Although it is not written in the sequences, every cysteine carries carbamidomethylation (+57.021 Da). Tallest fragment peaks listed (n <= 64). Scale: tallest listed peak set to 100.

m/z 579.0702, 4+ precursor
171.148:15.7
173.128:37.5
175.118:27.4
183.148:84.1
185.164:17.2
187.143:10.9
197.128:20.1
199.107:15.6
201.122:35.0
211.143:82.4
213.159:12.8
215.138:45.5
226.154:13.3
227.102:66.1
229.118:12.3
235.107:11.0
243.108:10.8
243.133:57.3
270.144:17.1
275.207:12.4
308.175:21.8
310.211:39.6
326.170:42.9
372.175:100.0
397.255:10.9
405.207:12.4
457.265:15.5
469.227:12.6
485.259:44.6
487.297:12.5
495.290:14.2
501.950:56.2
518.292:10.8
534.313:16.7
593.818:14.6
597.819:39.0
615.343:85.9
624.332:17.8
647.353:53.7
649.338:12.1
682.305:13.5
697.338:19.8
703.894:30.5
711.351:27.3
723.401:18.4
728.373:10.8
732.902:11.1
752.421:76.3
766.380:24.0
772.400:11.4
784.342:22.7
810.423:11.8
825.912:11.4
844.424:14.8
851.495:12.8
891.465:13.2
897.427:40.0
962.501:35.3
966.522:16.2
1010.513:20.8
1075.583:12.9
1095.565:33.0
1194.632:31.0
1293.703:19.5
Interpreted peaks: 275.21: y2 +KK, 495.29: y4 +GY, 624.33: y5 +E, 723.40: y6 +V, 851.50: y7 +K, 966.52: y8 +D, 1095.57: y9 +E, 1194.63: y10 +V, 597.82: y10^2, 1293.70: y11 +V, 647.35: y11^2, 703.89: y12^2 +L, 752.42: y13^2 +P, 501.95: y13^3, 243.13: b2 +IE, 372.18: b3 +E, 485.26: b4 +I, 711.35: b6 +PE, 810.42: b7 +V, 215.14: a2, 457.27: a4, 183.15: int. IP-CO, 185.16: int. LV-CO, 197.13: int. VP, 199.11: int. PE-CO, 201.12: int. EV-CO, 211.14: int. IP, 213.16: int. LV, 227.10: int. PE, 229.12: int. EV, 310.21: int. VPL, 326.17: int. PEV, 469.23: int. EEIP
Suggested sequence: IEEIPEVPLVVEDKVEGYKK, probability 0.99
Matched intensity: 66%
Cleavages seen: 15 of 19
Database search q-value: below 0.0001
From protein: Ribosomal protein L4 (RPL4, A0A671VF19)
Position in protein: 144-163
Protein's organism: Sparus aurata
Observed mass: 2312.252 Da
Order not fixed by the main ion series: I1-E2, P5-E6, G17-Y18
Looks chimeric with: SSLSSAQADFNQLAELDHHIK, charge 4, m/z 578.54; its peaks: 397.26: y3, 534.31: y4, 649.34: y5, 891.47: y7, 962.50: y8, 1075.58: y9

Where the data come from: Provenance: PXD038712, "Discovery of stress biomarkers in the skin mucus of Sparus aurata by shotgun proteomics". Species: Sparus aurata. Recorded for this sample: material: skin mucus; treatment: hypoxia. The protease used was trypsin. The mass spectrometer was Q Exactive.